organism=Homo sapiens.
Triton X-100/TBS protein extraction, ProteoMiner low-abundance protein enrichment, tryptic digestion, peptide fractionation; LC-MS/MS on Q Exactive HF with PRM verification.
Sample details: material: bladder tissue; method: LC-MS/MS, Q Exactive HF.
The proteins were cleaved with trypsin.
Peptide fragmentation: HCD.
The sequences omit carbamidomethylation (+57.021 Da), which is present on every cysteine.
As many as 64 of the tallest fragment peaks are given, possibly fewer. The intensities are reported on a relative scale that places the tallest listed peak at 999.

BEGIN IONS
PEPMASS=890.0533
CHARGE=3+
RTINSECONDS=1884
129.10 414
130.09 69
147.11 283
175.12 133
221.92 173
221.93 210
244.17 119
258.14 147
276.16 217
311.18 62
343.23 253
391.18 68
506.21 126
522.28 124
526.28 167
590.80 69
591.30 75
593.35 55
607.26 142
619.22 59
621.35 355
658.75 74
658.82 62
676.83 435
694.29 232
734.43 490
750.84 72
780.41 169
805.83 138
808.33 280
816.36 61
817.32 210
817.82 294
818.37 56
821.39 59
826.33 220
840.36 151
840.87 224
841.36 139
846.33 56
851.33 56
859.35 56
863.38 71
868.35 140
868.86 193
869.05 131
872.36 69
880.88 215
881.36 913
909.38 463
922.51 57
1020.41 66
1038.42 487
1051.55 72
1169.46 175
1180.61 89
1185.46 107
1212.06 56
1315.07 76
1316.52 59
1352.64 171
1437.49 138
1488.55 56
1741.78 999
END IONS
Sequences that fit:
1) KQQHVISTEEGDM[Oxidation]METNSTDDEK [0.60]
2) KQQHVISTEEGDMM[Oxidation]ETNSTDDEK [0.40]
Localization is not certain.
From protein: Histone deacetylase complex subunit SAP130 (SAP130, Q9H0E3) | Position in protein: 838-860 | Organism: Homo sapiens
Assignments, assuming the first: 734.43 [b6] | 1038.42 [y9] | 909.38 [y8] | 676.83 [b12 2+] | 129.10 [y1-H2O] | 621.35 [b5] | 147.11 [y1] | 808.33 [y7] | 694.29 [y6] | 276.16 [y2] | 1169.46 [y10] | 1352.64 [b12] | 526.28 [b9 2+] | 258.14 [y2-H2O] | 607.26 [y5] | 506.21 [y4] | 522.28 [b4] | 1180.61 [b10] | 591.30 [b10 2+ M+1] | 658.75 [y11 2+] | 1051.55 [b9] | 130.09 [y1-NH3] | 590.80 [b10 2+] | 391.18 [y3] | 1020.41 [y9-H2O] | 311.18 [b5 2+] | 1316.52 [y11] | 922.51 [b8] | 1488.55 [y13] | 593.35 [a5]